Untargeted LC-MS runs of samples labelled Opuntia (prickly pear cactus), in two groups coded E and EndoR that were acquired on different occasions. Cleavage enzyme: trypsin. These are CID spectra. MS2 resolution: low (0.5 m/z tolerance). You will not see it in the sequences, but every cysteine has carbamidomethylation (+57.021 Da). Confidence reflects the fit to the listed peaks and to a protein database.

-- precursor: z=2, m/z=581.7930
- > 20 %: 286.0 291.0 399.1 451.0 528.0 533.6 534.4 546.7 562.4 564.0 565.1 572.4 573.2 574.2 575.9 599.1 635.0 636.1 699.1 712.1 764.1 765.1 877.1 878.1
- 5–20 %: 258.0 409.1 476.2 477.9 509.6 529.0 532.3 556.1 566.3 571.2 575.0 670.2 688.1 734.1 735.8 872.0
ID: DGILEAICSGK 0.99
PTMs: only the fixed ones
Chemical formula: C48H83N13O18S
Theoretical neutral mass: 1161.5700 Da
Backbone bonds with an ion: 6 of 10
Precursor neutral mass: 1161.571 Da
Residues whose order the peaks leave open: D1-I3, S9-K11
Assignments: 258.0 = a3+ | 286.0 = b3+ | 291.0 = y3+ | 399.1 = b4+ | 451.0 = y4+ | 528.0 = b5+ | 529.0 = b5+ isotope | 564.0 = y5+ | 565.1 = y5+ isotope | 572.4 = parent-H2O++ | 599.1 = b6+ | 635.0 = y6+ | 636.1 = y6+ isotope | 712.1 = b7+ | 764.1 = y7+ | 872.0 = b8+ | 877.1 = y8+ | 878.1 = y8+ isotope